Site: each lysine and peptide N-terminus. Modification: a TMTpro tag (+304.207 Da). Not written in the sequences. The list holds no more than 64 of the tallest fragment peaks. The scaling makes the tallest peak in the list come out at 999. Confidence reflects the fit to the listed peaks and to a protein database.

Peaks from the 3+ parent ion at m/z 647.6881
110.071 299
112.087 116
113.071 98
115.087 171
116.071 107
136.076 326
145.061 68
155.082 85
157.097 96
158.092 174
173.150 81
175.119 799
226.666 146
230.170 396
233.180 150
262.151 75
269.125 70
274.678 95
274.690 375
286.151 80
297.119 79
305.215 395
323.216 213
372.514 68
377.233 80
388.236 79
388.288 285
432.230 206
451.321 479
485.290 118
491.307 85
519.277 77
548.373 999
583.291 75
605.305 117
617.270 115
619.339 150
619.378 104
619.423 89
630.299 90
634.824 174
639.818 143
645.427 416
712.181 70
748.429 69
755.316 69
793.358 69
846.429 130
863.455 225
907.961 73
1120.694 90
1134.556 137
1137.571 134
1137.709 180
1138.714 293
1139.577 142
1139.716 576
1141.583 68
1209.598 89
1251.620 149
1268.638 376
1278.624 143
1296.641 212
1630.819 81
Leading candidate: RASEDTTSGSPPK
Assignment confidence: 0.99
PTMs: only the fixed ones
Chemical formula: C69[13C]14H139N19[15N]4O29
Calculated monoisotopic mass: 1940.0460 Da
Cleavages seen: 7 of 12
Measured neutral mass: 1940.042 Da
What each peak is:
110.071 299 unknown
112.087 116 immonium R-NH3
113.071 98 unknown
115.087 171 unknown
116.071 107 unknown
136.076 326 unknown
145.061 68 unknown
155.082 85 unknown
157.097 96 unknown
158.092 174 unknown
173.150 81 unknown
175.119 799 unknown
226.666 146 unknown
230.170 396 unknown
233.180 150 unknown
262.151 75 unknown
269.125 70 unknown
274.678 95 unknown
274.690 375 y2++
286.151 80 unknown
297.119 79 unknown
305.215 395 whole tag
323.216 213 y3++
372.514 68 unknown
377.233 80 unknown
388.236 79 unknown
388.288 285 unknown
432.230 206 b5++
451.321 479 y1+
485.290 118 unknown
491.307 85 unknown
519.277 77 unknown
548.373 999 y2+
583.291 75 unknown
605.305 117 b9++
617.270 115 unknown
619.339 150 unknown
619.378 104 b3+
619.423 89 unknown
630.299 90 unknown
634.824 174 unknown
639.818 143 b10-H2O++
645.427 416 y3+
712.181 70 unknown
748.429 69 b4+
755.316 69 unknown
793.358 69 unknown
846.429 130 b5-NH3+
863.455 225 b5+
907.961 73 unknown
1120.694 90 unknown
1134.556 137 unknown
1137.571 134 unknown
1137.709 180 unknown
1138.714 293 unknown
1139.577 142 unknown
1139.716 576 unknown
1141.583 68 unknown
1209.598 89 b9+
1251.620 149 unknown
1268.638 376 a10+
1278.624 143 b10-H2O+
1296.641 212 b10+
1630.819 81 unknown

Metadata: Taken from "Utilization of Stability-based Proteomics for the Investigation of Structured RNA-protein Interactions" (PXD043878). The sample was obtained from Homo sapiens. The sample: strain: LNCaP; material: nuclear lysate. Proteins were proteolysed with trypsin. Fragmentation was carried out by HCD, with Orbitrap Exploris 480 as the instrument.